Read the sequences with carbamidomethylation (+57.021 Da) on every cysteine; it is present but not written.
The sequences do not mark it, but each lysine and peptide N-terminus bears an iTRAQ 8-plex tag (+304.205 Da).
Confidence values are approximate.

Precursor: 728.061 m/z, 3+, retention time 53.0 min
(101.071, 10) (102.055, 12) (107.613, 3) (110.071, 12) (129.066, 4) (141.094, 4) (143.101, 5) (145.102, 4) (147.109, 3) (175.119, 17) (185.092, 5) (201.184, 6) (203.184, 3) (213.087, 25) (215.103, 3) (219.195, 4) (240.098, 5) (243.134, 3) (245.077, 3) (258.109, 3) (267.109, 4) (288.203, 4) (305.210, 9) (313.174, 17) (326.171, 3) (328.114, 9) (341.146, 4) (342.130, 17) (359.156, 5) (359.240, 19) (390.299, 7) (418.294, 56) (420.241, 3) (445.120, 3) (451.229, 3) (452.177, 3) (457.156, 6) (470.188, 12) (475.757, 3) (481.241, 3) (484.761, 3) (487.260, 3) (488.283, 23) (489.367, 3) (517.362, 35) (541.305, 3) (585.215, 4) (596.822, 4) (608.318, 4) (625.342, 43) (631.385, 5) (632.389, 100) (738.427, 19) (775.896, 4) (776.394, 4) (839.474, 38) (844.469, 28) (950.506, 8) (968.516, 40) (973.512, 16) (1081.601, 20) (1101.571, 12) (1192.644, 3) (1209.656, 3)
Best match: IVDPDEQLETLHEALR
Posterior probability: 0.99
Modified residues: only the fixed ones
Share of listed intensity explained: 91%
Observed mass: 2181.161 Da
Order taken from the database: P4-D5
Assigned peaks: 101.071 imm. Q | 102.055 imm. E | 110.071 imm. H | 175.119 y1+ | 185.092 internal DP-CO | 213.087 internal DP | 215.103 internal VD | 240.098 internal EQ-H2O | 243.134 internal LE | 245.077 internal DE | 258.109 internal EQ | 267.109 internal HE | 288.203 y2+ | 305.210 tag ion | 313.174 y5++ | 328.114 internal DPD | 342.130 internal PDE | 359.240 y3+ | 390.299 a1+ | 418.294 b1+ | 420.241 y7++ | 451.229 internal LHEA | 457.156 internal DPDE | 470.188 internal PDEQ | 475.757 y8-H2O++ | 481.241 internal ETLH | 484.761 y8++ | 488.283 y4+ | 489.367 a2+ | 517.362 b2+ | 541.305 y9++ | 596.822 y10-NH3++ | 608.318 y5-NH3+ | 625.342 y5+ | 632.389 b3+ | 738.427 y6+ | 775.896 y13++ | 776.394 y13++ M+1 | 839.474 y7+ | 844.469 b5+ | 950.506 y8-H2O+ | 968.516 y8+ | 973.512 b6+ | 1081.601 y9+ | 1101.571 b7+ | 1209.656 y10+

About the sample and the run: Organism: Rattus rattus. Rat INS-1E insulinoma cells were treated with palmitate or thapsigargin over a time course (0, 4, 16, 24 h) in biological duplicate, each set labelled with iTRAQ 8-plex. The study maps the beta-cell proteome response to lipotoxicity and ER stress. The sample: material: INS-1E insulinoma cells; strain: INS-1E. Proteolysis was carried out with trypsin. The instrument in this experiment was LTQ Orbitrap Velos; ions were fragmented by HCD.